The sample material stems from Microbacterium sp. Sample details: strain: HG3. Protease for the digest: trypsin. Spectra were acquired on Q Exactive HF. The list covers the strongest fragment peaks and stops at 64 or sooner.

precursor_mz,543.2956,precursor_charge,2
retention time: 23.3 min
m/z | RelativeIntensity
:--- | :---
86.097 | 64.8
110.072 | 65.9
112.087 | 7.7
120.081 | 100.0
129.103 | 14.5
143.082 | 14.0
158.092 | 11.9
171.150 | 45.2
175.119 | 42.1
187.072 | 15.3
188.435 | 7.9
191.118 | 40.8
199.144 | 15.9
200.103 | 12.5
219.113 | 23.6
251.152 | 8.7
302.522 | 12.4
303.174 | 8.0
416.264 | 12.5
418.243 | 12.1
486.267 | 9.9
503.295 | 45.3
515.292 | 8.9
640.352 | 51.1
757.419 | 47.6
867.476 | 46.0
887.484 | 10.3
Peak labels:
y1 +R 175.119
y3 +AG 303.174
y4 +I 416.264
y5 +S 503.295
y6 +H 640.352
y9 +GGL 867.476
b2 +FA 219.113
y1-NH3 158.092
y5-NH3 486.267
a2 191.118
int. LH 251.152
imm L/I 86.097
imm H 110.072
imm R-NH3 112.087
imm F 120.081
Plausible peptides:
1. FAGGLHSIAGR (0.99)
PTMs: none
Elemental formula: C48H76N16O13
Calculated monoisotopic mass: 1084.5778 Da
Precursor error: -1.0 ppm
Intensity explained: 71%
Backbone bonds with an ion: 6 of 10
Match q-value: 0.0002
Protein match: Probable cell division protein WhiA (whiA, A0AAJ5VDP6)
Protein positions: 32-42
Neutral mass: 1084.577 Da